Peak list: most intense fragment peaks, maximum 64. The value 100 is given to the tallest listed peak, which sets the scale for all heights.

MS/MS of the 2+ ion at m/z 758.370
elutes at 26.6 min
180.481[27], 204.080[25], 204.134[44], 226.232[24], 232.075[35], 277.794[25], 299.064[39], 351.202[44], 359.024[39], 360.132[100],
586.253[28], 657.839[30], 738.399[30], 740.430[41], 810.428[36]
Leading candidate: C[+57.0215]AQYKKDGVDFGK - high
Modifications: carbamidomethylation on C1 | Molecular formula: C66H102N18O21S | Theoretical neutral mass: 1514.7188 Da | Cleavages seen: 4 of 12 | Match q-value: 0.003 | From protein: Fructose-bisphosphate aldolase B (ALDOB, P05062) | Taxon: Homo sapiens | Neutral mass: 1514.725 Da
Assignments: {"y2": 204.134, "y3": 351.202, "b2": 232.075, "b3": 360.132, "a2": 204.080}

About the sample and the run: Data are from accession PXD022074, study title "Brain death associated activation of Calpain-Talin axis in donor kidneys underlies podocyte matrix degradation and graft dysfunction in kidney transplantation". The sample comes from Homo sapiens. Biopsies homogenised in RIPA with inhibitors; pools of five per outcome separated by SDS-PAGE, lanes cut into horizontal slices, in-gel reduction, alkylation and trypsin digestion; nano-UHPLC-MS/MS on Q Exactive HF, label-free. Digest: trypsin. Instrument of acquisition: Q Exactive HF.